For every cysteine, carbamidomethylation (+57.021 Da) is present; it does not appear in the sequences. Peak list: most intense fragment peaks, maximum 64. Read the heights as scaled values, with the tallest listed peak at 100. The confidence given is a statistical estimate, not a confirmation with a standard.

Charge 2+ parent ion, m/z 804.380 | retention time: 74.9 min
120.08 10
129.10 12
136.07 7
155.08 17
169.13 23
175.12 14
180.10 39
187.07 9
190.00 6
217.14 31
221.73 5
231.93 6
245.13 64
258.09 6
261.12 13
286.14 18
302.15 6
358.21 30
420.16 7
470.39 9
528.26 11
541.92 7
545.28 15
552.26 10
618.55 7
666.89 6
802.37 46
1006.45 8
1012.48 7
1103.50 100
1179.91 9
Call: IMLM[Oxidation]PGFPCPLCR
Probability: 0.99
Mods: oxidation on M4 | Elemental formula: C70H114N18O17S4 | Calculated mass: 1606.7492 Da | Explained intensity: 68% | Bonds covered: 7 of 12 | Protein match: Uncharacterized protein (NITMOv2_3627, A0A0K2GGQ6) | Location: 269-281 | Measured neutral mass: 1606.745 Da
Fragment assignments: 175.12 = y1, 545.28 = y4, 802.37 = y6, 1006.45 = y8, 1103.50 = y9, 552.26 = y9++, 245.13 = b2, 358.21 = b3, 528.26 = y4-NH3, 217.14 = a2, 155.08 = internal PG, 258.09 = internal PC, 261.12 = internal LM[Oxidation], 302.15 = internal PGF, 120.08 = imm(F)

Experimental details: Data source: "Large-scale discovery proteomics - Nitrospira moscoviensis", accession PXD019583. The biological source of the sample is Nitrospira moscoviensis. Digest: trypsin. Mass spectrometer used: Q Exactive.